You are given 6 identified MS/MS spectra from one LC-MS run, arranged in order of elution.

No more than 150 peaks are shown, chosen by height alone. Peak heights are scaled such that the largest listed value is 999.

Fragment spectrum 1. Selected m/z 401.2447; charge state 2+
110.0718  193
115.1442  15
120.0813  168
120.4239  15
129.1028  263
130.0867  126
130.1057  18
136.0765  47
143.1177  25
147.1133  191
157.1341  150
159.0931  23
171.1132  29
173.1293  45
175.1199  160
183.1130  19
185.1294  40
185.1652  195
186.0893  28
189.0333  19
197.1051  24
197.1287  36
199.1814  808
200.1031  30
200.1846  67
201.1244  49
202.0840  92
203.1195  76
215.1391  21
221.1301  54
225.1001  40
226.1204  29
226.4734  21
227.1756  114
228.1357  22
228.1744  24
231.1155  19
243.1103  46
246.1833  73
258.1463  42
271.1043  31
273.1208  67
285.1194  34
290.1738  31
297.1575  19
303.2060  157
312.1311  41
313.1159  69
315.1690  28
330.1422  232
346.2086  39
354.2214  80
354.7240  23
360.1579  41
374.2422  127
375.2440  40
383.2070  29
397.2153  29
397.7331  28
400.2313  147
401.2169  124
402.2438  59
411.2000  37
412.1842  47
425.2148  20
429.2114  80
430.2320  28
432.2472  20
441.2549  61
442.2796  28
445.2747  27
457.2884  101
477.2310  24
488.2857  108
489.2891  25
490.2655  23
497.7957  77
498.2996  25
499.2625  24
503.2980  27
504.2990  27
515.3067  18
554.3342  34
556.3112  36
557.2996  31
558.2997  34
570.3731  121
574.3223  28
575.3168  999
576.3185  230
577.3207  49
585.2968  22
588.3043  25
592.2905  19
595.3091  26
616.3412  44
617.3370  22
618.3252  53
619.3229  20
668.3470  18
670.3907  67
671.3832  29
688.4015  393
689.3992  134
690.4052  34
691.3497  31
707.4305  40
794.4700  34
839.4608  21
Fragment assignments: 147.11 y1 +K, 246.18 y2 +V, 303.21 y3 +G, 374.24 y4 +A, 488.29 y5 +N, 575.32 y6 +S, 688.40 y7 +L, 227.18 b2 +LL, 556.31 b6, 129.10 y1-H2O, 130.09 y1-NH3, 557.30 y6-H2O, 670.39 y7-H2O, 671.38 y7-NH3, 199.18 a2, 173.13 internal LS-CO, 183.11 internal LS-H2O, 186.09 internal NA, 201.12 internal LS, 202.08 internal SN, 228.14 internal AGV, 243.11 internal NAG, 273.12 internal SNA, 297.16 internal LSN-H2O, 315.17 internal LSN, 330.14 internal SNAG, 130.11 y1-H2O isotope, 200.18 a2 isotope, 375.24 y4 isotope, 489.29 y5 isotope, 576.32 y6 isotope, 577.32 y6 2nd isotope, 689.40 y7 isotope, 690.41 y7 2nd isotope
Peptide matches:
1. LLSNAGVK, 0.99
Backbone bonds with an ion: 7 of 7
Order not shown by the fragments: none

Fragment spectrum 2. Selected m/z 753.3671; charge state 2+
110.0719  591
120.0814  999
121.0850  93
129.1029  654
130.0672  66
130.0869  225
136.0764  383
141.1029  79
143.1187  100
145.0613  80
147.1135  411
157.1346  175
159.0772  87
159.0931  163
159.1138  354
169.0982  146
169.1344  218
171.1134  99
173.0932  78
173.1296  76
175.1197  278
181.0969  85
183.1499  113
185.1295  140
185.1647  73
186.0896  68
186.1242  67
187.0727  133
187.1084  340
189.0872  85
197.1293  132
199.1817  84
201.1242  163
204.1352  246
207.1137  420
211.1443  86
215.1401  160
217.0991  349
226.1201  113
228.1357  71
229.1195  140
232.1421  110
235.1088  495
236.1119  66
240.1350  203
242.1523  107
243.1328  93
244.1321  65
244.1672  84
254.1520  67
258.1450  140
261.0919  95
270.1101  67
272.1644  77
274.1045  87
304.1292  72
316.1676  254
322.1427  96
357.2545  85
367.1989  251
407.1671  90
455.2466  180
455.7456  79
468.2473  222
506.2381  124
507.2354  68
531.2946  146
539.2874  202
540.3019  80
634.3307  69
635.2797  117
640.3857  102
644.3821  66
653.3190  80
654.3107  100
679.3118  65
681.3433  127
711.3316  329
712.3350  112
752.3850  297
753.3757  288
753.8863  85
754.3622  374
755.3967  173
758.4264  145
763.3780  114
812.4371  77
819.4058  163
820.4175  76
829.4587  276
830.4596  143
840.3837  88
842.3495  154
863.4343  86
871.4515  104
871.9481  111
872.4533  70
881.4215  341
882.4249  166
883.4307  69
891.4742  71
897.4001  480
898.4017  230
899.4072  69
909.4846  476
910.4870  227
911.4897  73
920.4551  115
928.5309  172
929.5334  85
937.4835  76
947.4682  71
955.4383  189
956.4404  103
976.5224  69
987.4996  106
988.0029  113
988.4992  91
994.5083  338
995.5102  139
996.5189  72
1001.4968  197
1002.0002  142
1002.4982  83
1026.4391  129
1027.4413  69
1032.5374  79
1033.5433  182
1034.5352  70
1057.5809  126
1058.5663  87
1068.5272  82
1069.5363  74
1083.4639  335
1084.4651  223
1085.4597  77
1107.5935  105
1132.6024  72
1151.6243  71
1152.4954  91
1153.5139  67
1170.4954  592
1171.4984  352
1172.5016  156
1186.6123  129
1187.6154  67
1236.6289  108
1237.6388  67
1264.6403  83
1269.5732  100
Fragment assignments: 175.12 y1 +R, 232.14 y2 +G, 531.29 y5 +AVE, 644.38 y6 +I, 758.43 y7 +N, 829.46 y8 +A, 928.53 y9 +V, 1057.58 y10 +E, 1186.61 y11 +E, 189.09 b2 +ST, 812.44 y8-NH3, 753.38 prec++, 830.46 y8 isotope, 929.53 y9 isotope, 1187.62 y11 isotope
Peptide matches:
1. STMEEVANIAVEGR, 0.90
Backbone bonds with an ion: 10 of 13
Order not shown by the fragments: S1-T2, A10-E12
Likely interfering peptide: FSVSGEGEGDATYGK, 2+, precursor 752.33. Ions: 147.11 y1, 204.14 y2, 235.11 b2, 367.20 y3, 468.25 y4, 539.29 y5, 654.31 y6, 711.33 y7, 840.38 y8, 897.40 y9, 1026.44 y10, 1083.46 y11, 1170.50 y12, 1269.57 y13

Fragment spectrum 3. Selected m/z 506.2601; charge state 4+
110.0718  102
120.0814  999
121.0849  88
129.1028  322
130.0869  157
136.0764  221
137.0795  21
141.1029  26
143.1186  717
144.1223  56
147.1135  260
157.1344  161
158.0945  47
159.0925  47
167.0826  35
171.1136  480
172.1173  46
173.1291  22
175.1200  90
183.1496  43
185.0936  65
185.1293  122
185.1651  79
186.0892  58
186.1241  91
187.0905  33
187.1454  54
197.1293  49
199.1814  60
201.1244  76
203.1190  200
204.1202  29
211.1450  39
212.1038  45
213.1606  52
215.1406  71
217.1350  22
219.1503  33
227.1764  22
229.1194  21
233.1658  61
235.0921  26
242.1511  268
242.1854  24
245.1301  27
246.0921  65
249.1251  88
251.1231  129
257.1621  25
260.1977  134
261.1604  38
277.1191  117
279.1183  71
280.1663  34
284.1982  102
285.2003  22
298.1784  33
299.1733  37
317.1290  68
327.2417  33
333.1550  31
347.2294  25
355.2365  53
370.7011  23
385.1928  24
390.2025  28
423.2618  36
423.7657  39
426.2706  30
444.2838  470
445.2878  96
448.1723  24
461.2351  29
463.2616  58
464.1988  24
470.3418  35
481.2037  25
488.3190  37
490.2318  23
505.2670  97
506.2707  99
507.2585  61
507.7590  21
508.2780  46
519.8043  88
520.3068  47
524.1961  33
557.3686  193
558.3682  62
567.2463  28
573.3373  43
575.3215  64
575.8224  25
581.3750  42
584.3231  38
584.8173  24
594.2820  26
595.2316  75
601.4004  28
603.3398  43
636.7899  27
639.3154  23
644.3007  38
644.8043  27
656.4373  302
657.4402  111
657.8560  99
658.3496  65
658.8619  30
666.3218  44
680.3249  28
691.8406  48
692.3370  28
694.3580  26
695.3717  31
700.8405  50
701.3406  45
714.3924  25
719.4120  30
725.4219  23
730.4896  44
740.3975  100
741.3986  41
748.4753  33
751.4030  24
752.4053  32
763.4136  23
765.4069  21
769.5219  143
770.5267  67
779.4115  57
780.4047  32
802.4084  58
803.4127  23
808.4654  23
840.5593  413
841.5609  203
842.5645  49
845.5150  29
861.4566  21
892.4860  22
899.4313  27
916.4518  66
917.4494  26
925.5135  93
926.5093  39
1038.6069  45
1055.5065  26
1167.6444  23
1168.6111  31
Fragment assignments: 147.11 y1 +K, 260.20 y2 +L, 488.32 y4 +EV, 603.34 y5 +D, 740.40 y6 +H, 370.70 y6++, 925.51 y8 +GK, 463.26 y8++, 1038.61 y9 +I, 519.80 y9++, 1167.64 y10 +E, 584.32 y10++, 657.86 y11++ +F, 714.39 y12++ +L, 279.12 b2 +FM, 524.20 b4 +MN, 595.23 b5 +A, 129.10 y1-H2O, 130.09 y1-NH3, 242.19 y2-H2O, 575.32 y10-H2O++, 251.12 a2, 567.25 a5, 299.17 internal NAL, 317.13 internal MNA, 390.20 internal LFE, 448.17 internal MMNA, 481.20 internal HDEV, 110.07 imm. H, 120.08 imm. F, 121.08 imm. F isotope, 520.31 y9++ isotope, 575.82 y10-H2O++ isotope, 741.40 y6 isotope, 926.51 y8 isotope
Peptide matches:
1. FMMNALFEIGKHDEVLK, 0.99
Backbone bonds with an ion: 12 of 16
Order not shown by the fragments: F1-M2, M3-N4, G10-K11, E14-V15

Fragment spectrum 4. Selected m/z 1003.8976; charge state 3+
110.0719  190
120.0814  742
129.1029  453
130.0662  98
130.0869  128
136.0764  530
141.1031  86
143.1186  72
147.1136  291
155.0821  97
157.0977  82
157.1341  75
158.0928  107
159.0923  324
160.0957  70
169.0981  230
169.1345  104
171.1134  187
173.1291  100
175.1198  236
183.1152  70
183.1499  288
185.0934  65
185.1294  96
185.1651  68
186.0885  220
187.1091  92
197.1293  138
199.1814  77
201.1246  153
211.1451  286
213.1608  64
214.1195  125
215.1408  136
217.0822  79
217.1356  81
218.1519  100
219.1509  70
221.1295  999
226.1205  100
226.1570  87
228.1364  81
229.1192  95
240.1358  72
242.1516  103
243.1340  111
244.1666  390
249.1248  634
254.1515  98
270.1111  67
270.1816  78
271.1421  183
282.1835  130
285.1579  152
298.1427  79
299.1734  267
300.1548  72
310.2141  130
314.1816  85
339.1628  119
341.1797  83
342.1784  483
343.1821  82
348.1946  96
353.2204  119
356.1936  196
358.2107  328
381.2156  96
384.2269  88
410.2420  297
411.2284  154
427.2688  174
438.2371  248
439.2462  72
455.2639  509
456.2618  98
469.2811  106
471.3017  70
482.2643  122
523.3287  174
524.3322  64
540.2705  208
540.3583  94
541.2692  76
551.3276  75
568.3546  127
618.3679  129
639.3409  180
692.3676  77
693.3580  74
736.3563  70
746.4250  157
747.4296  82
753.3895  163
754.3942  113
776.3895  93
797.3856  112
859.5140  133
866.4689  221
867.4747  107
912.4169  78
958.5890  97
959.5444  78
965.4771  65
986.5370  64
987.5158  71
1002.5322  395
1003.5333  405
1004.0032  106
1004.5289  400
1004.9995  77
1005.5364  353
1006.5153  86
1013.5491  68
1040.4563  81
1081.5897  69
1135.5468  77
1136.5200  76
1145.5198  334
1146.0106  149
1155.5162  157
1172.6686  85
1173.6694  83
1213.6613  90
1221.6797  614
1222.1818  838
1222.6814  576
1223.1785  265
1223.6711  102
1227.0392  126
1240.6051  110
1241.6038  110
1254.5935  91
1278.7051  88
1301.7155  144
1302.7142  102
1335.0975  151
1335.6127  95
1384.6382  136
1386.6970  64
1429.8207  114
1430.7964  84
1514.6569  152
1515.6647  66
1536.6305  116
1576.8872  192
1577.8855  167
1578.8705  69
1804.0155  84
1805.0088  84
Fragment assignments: 147.11 y1 +K, 244.17 y2 +P, 358.21 y3 +N, 471.30 y4 +I, 618.37 y5 +F, 746.43 y6 +Q, 859.51 y7 +I, 958.59 y8 +V, 1172.67 y10 +DV, 1301.72 y11 +E, 1429.82 y12 +K, 1576.89 y13 +F, 1804.02 y15 +NI, 1221.68 y21++, 171.11 b2 +IG, 270.18 b3 +V, 384.23 b4 +N, 455.26 b5 +A, 568.35 b6 +I, 129.10 y1-H2O, 130.09 y1-NH3, 226.16 y2-H2O, 341.18 y3-NH3, 438.24 b5-NH3, 551.33 b6-NH3, 143.12 a2, 427.27 a5, 540.36 a6, 271.14 internal GVN, 282.18 internal AIP, 285.16 internal VNA, 299.17 internal NAI, 342.18 internal GVNA, 353.22 internal AIPA, 411.23 internal PAIE, 540.27 internal PAIEE, 639.34 internal PAIEEV, 120.08 imm. F, 343.18 internal GVNA isotope, 541.27 internal PAIEE isotope, 747.43 y6 isotope, 1173.67 y10 isotope, 1222.18 y21++ isotope, 1222.68 y21++ 2nd isotope, 1223.18 y21++ 3rd isotope, 1302.71 y11 isotope, 1577.89 y13 isotope, 1805.01 y15 isotope
Peptide matches:
1. IGVNAIPAIEEVNIFKEDVVIQFINPK, 0.99
Backbone bonds with an ion: 18 of 26
Order not shown by the fragments: I1-G2, P7-V12, N13-I14, D18-V19

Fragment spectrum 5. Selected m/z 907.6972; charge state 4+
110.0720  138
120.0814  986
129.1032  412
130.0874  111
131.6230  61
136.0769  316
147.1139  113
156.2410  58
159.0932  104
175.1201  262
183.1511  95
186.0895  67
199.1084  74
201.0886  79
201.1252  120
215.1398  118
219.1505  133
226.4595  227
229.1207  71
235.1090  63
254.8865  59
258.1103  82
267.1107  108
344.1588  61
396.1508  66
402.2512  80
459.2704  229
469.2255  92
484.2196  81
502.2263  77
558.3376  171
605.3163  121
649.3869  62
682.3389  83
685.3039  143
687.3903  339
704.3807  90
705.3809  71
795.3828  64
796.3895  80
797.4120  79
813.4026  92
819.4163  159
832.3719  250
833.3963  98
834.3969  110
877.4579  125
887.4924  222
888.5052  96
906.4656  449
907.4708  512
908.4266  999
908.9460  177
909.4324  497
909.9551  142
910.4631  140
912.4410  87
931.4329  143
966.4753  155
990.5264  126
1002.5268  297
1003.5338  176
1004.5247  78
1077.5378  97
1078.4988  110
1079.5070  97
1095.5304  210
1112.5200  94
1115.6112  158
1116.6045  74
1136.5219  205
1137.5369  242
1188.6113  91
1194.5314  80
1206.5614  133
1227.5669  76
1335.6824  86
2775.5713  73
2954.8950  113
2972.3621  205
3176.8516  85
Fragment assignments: 175.12 y1 +R, 402.25 y3 +QV, 459.27 y4 +G, 558.34 y5 +V, 687.39 y6 +E, 887.49 y8 +SL, 1002.53 y9 +D, 1115.61 y10 +L, 1335.68 y12 +GY, 344.16 b3 +QSQ, 502.23 b5 +SA, 813.40 b8 +PLT, 484.22 b5-H2O, 796.39 b8-NH3, 136.08 imm. Y, 1003.53 y9 isotope
Peptide matches:
1. QSQSAPLTVEEQIMTIYTGTNGYLDSLEVGQVR, 0.90
Backbone bonds with an ion: 12 of 32
Order not shown by the fragments: Q1-Q3, S4-A5, P6-T8, V9-N21, G22-Y23, S26-L27, Q31-V32

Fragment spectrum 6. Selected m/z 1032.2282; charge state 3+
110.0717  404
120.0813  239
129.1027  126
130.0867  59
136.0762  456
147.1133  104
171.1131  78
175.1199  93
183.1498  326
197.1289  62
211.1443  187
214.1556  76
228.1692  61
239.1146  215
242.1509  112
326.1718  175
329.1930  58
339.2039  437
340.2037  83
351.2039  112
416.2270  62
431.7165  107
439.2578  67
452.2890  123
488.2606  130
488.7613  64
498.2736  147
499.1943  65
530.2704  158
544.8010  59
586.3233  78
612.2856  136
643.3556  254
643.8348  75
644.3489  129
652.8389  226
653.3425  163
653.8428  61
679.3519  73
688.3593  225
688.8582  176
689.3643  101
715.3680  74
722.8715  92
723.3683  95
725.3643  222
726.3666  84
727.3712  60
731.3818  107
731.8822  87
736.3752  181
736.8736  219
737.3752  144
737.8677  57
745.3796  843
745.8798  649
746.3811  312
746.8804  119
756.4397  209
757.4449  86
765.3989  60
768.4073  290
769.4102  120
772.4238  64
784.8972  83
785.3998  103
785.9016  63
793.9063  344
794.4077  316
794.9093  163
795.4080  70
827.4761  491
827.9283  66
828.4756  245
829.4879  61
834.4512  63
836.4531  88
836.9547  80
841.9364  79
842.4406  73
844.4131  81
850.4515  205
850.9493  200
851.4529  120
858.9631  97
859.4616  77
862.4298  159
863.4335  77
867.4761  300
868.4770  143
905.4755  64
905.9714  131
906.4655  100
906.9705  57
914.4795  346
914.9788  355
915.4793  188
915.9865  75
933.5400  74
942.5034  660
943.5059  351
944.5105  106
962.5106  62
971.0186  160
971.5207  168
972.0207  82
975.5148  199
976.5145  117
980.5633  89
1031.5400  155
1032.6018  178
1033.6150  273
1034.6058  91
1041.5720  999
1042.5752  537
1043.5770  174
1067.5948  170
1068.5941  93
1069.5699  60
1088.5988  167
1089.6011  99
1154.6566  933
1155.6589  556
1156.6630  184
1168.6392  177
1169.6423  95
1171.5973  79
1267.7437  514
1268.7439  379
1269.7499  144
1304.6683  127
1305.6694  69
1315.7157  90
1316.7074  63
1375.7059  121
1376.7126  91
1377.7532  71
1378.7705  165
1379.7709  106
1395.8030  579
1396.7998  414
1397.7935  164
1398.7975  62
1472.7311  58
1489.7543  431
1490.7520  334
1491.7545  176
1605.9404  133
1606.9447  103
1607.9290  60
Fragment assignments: 175.12 y1 +R, 329.19 y3 +GP, 416.23 y4 +S, 530.27 y5 +N, 643.36 y6 +I, 756.44 y7 +I, 827.48 y8 +A, 942.50 y9 +D, 1041.57 y10 +V, 1154.66 y11 +I, 1267.74 y12 +I, 1395.80 y13 +Q, 1605.94 y15 +PI, 239.11 b2 +HT, 499.19 b4 +ME, 612.29 b5 +I, 725.36 b6 +I, 862.43 b7 +H, 431.72 b7++, 975.51 b8 +L, 488.26 b8++, 1088.60 b9 +L, 544.80 b9++, 1304.67 b11 +TD, 652.84 b11++, 1375.71 b12 +A, 688.36 b12++, 1489.75 b13 +N, 745.38 b13++, 793.91 b14++ +P, 850.45 b15++ +I, 914.48 b16++ +Q, 971.02 b17++ +I, 1378.77 y13-NH3, 844.41 b7-H2O, 586.32 b10-H2O++, 643.83 b11-H2O++, 679.35 b12-H2O++, 1472.73 b13-NH3, 736.38 b13-H2O++, 736.87 b13-NH3++, 784.90 b14-H2O++, 785.40 b14-NH3++, 841.94 b15-NH3++, 905.48 b16-H2O++, 905.97 b16-NH3++, 962.51 b17-NH3++, 183.15 internal PI-CO, 211.14 internal PI, 214.16 internal IQ-CO, 242.15 internal IQ, 339.20 internal PIQ, 452.29 internal PIQI, 110.07 imm. H, 340.20 internal PIQ isotope, 488.76 b8++ isotope, 653.34 b11++ isotope, 653.84 b11++ 2nd isotope, 688.86 b12++ isotope, 689.36 b12++ 2nd isotope, 726.37 b6 isotope, 727.37 b6 2nd isotope, 737.38 b13-NH3++ isotope, 745.88 b13++ isotope, 746.38 b13++ 2nd isotope, 746.88 b13++ 3rd isotope, 757.44 y7 isotope, 785.90 b14-NH3++ isotope, 794.41 b14++ isotope, 794.91 b14++ 2nd isotope, 795.41 b14++ 3rd isotope, 828.48 y8 isotope, 842.44 b15-NH3++ isotope, 850.95 b15++ isotope, 851.45 b15++ 2nd isotope, 863.43 b7 isotope, 906.47 b16-NH3++ isotope, 906.97 b16-NH3++ 2nd isotope, 914.98 b16++ isotope, 915.48 b16++ 2nd isotope, 915.99 b16++ 3rd isotope, 943.51 y9 isotope, 944.51 y9 2nd isotope, 971.52 b17++ isotope, 972.02 b17++ 2nd isotope, 976.51 b8 isotope, 1042.58 y10 isotope, 1043.58 y10 2nd isotope, 1089.60 b9 isotope, 1155.66 y11 isotope, 1156.66 y11 2nd isotope, 1268.74 y12 isotope, 1269.75 y12 2nd isotope, 1305.67 b11 isotope, 1376.71 b12 isotope, 1379.77 y13-NH3 isotope, 1396.80 y13 isotope, 1397.79 y13 2nd isotope, 1398.80 y13 3rd isotope, 1490.75 b13 isotope, 1491.75 b13 2nd isotope, 1606.94 y15 isotope
Peptide matches:
1. HTMEIIHLLTDANPIQIIVDAIINSGPR, 0.99
Backbone bonds with an ion: 23 of 27
Order not shown by the fragments: H1-T2, M3-E4, T10-D11, G26-P27

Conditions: Peptides were generated by digestion with trypsin. Fragmentation used: HCD.